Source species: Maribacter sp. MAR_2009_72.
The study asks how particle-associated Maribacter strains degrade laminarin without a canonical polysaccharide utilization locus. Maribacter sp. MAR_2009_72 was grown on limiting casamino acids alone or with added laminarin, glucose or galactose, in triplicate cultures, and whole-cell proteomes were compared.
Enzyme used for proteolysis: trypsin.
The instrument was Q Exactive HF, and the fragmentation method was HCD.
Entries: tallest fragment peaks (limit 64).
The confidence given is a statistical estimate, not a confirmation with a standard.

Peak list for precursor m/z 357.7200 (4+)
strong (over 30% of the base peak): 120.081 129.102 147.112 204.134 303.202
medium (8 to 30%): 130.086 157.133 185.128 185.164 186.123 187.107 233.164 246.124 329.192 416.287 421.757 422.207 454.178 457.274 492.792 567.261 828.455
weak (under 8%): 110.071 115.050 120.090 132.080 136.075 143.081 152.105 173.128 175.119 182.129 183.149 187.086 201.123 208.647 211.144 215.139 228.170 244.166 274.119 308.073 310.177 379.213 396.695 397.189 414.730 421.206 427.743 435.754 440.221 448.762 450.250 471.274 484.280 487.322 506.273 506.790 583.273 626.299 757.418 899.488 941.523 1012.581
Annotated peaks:
147.11: y1 +K
204.13: y2 +G
303.20: y3 +V
152.11: y3²⁺
416.29: y4 +L
208.65: y4²⁺
487.32: y5 +A
244.17: y5²⁺
228.17: b2 +VK
757.42: b7
379.21: b7²⁺
435.75: b8²⁺ +I
471.27: b9²⁺ +A
1012.58: b10 +A
506.79: b10²⁺
129.10: y1-H2O
130.09: y1-NH3
186.12: y2-H2O
187.11: y2-NH3
211.14: b2-NH3
Rank 1: VKGNKTEIAALVGK
Confidence in the match: 0.99
PTMs: none | Formula: C63H114N18O19 | Monoisotopic mass: 1426.8508 Da | Precursor error: +0.1 ppm | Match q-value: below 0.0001 | From protein: Large ribosomal subunit protein uL18 (rplR, A0A1H4NB40) | Residues whose order the peaks leave open: V1-K2, G3-E7